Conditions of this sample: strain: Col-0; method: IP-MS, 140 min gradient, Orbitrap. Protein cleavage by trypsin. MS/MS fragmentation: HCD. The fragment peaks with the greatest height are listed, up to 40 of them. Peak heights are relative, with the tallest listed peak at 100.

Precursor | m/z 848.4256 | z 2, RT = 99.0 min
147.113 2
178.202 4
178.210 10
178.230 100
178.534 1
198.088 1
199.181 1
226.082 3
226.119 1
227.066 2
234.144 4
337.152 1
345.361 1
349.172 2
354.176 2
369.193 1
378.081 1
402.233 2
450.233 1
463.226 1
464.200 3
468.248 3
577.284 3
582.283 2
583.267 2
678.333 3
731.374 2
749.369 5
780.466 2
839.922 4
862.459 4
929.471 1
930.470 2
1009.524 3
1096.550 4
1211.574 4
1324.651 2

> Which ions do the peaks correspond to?
749.369 -> y7; 1211.574 -> y11; 234.144 -> y2; 1096.550 -> y10; 839.922 -> precursor-17^2; 862.459 -> y8; 577.284 -> y5; 464.200 -> y4; 678.333 -> y6; 468.248 -> b4-17; 1009.524 -> y9; 226.082 -> b2-18; 349.172 -> y3; 1324.651 -> y12; 354.176 -> b3-18; 147.113 -> y1; 583.267 -> b5-17; 227.066 -> b2-17; 582.283 -> b5-18; 930.470 -> b8-17; 929.471 -> b8-18

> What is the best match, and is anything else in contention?
QDKLDSFLATIDDSK - near certain, 99%

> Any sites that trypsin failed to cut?
Count: 1. Location: after K3.